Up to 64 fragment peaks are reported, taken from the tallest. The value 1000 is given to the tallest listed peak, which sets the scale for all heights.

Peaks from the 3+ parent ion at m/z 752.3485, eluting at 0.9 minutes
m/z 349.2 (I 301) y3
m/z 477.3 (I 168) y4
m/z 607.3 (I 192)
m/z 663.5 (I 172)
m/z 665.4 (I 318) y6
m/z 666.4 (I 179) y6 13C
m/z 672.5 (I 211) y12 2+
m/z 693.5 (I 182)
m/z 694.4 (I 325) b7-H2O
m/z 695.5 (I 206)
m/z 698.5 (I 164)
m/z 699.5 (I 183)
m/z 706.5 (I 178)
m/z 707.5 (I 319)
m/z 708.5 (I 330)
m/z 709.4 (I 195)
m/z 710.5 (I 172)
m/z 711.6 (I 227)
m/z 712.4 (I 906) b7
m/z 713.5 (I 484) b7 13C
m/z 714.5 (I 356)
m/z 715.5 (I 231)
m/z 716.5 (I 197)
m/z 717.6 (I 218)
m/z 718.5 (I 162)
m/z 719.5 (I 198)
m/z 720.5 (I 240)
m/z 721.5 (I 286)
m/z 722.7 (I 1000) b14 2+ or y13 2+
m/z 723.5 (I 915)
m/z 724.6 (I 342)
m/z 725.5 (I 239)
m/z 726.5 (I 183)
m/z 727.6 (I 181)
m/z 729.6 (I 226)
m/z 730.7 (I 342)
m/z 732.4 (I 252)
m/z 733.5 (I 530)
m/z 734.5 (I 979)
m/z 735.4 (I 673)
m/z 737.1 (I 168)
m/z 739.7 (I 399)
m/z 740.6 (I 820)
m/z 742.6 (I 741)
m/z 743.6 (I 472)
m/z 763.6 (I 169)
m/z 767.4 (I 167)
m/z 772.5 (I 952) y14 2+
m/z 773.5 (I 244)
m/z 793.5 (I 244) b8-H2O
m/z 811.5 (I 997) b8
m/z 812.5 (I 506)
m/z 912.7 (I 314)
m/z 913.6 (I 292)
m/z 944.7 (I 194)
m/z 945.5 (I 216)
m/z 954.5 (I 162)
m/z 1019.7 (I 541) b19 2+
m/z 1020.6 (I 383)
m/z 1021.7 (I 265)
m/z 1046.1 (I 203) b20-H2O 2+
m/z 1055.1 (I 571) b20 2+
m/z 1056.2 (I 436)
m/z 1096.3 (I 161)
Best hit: LTDTPAIVTTDADEM[Oxidation]STQMAK
Reliability: fairly high
Runners-up: none close
Chemical formula: C92H155N23O38S2; Precursor mass error: -4.8 ppm; Bond coverage: 8 of 20; Neutral mass: 2254.024 Da

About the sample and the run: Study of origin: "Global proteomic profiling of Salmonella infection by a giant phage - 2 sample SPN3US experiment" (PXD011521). Enzyme: trypsin. Spectra were acquired on LTQ Orbitrap Velos. Fragment tolerance: 0.5 m/z.